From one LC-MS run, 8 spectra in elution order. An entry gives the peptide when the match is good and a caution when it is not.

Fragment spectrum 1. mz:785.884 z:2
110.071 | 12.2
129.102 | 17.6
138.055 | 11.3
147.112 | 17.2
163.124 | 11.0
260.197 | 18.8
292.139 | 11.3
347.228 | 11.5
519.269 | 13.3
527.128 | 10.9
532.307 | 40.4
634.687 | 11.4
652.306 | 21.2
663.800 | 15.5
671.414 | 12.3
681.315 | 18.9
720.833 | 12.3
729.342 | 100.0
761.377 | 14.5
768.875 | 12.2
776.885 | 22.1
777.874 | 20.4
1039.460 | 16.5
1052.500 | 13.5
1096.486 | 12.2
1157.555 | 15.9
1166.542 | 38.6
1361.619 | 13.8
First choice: not identified

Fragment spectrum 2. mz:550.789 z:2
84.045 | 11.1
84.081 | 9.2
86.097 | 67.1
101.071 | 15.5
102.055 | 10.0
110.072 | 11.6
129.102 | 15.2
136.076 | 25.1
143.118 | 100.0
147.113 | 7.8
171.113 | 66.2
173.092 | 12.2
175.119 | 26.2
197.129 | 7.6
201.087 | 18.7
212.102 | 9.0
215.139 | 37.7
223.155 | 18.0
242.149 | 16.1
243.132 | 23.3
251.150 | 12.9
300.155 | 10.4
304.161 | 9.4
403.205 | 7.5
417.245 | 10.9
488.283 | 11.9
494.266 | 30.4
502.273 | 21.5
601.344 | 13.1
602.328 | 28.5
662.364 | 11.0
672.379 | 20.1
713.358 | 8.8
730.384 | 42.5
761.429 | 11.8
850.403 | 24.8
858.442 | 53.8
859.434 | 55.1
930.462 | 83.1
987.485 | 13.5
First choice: AVAEQNALER
Confidence: 0.99
Calculated monoisotopic mass: 1099.5622 Da
Matched intensity: 67%
Explained peaks: {"143.118": "a2", "930.462": "y8", "86.097": "Imm-L/I", "171.113": "b2", "859.434": "y7", "730.384": "y6", "215.139": "int(LE-CO)", "602.328": "y5", "175.119": "y1", "243.132": "int(LE)", "201.087": "int(AE)", "242.149": "b3", "101.071": "Imm-Q", "173.092": "int(AE-CO)", "488.283": "y4", "84.045": "Imm-E-H2O", "417.245": "y3", "300.155": "int(VAE)", "102.055": "Imm-E", "304.161": "y2", "713.358": "y6-NH3"}

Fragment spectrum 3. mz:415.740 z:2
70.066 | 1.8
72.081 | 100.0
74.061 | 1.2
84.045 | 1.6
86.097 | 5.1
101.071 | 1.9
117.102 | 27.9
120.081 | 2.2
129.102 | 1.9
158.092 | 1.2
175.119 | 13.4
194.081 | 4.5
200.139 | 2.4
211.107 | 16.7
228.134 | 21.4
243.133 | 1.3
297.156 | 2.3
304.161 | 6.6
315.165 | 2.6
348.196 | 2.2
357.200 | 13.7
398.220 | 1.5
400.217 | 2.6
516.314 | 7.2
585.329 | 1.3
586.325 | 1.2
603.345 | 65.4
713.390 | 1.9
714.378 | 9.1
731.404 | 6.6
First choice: VQSVLER
Confidence: 0.80
Explained peaks: {"72.081": "Imm-V", "603.345": "y5", "228.134": "b2", "211.107": "b2-NH3", "357.200": "y6-H2O++", "175.119": "y1", "714.378": "y6-NH3", "516.314": "y4", "304.161": "y2", "731.404": "y6", "86.097": "Imm-L/I", "400.217": "y3-NH3", "315.165": "b3", "200.139": "a2", "297.156": "b3-H2O", "713.390": "y6-H2O", "101.071": "Imm-Q", "84.045": "Imm-E-H2O", "243.133": "int(LE)", "585.329": "y5-H2O", "158.092": "y1-NH3"}

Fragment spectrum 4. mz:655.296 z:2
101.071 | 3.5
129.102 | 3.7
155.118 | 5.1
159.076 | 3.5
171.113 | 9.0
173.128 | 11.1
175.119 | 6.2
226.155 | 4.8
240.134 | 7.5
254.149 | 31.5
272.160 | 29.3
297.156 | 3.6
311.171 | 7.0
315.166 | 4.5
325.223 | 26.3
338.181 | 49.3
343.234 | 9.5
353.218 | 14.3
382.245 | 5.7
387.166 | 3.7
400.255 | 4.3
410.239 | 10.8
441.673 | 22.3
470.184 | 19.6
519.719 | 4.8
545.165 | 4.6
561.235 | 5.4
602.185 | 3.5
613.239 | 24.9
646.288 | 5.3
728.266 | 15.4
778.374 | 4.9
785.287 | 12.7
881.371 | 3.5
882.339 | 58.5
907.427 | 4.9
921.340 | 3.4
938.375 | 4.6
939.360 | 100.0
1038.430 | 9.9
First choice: no peptide assigned

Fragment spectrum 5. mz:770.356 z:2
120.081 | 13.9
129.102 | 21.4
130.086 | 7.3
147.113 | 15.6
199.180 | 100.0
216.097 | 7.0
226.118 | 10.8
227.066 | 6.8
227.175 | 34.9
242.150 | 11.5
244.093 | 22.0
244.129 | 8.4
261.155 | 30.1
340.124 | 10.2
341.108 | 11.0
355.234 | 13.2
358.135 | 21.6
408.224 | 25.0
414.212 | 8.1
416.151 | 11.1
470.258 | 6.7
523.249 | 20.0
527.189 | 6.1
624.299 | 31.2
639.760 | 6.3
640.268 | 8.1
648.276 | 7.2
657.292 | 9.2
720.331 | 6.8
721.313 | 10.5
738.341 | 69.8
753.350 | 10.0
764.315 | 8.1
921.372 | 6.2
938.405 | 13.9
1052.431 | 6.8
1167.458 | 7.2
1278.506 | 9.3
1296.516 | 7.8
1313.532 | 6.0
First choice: no confident match

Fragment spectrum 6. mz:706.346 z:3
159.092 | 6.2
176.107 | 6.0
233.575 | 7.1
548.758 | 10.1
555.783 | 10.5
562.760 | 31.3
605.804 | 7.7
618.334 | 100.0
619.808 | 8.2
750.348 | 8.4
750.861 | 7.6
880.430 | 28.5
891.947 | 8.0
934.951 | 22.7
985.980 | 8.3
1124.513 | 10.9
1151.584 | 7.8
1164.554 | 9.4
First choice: no peptide assigned

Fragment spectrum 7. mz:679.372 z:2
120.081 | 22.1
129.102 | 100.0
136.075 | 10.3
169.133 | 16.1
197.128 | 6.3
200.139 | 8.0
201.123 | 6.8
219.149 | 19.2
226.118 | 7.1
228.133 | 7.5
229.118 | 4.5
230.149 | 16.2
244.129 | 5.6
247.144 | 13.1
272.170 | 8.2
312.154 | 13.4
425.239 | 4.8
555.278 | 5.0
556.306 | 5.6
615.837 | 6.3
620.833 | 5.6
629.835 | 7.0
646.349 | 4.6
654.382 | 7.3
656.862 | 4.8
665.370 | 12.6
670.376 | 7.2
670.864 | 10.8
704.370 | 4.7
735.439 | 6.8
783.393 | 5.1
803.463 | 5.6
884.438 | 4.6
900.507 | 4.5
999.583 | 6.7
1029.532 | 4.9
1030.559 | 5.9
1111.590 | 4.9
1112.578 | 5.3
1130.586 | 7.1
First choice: no peptide assigned

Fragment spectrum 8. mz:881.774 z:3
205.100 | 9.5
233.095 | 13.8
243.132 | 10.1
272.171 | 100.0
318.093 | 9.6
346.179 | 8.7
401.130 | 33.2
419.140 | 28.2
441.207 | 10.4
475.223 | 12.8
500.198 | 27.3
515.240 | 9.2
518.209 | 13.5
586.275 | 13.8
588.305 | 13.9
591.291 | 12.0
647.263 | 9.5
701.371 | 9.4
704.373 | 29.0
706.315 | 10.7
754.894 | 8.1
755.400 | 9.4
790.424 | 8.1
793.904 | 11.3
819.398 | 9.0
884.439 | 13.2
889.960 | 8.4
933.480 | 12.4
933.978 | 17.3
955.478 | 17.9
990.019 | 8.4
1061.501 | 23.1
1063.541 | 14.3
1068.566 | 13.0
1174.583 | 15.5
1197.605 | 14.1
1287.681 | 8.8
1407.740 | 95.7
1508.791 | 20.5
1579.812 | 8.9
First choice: unknown

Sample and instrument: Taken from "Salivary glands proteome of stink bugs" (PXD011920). Sample conditions: material: salivary glands (mature females); extract: soluble protein, trypsin digest. The peptides come from proteins digested with trypsin. The instrument used was Q Exactive Plus.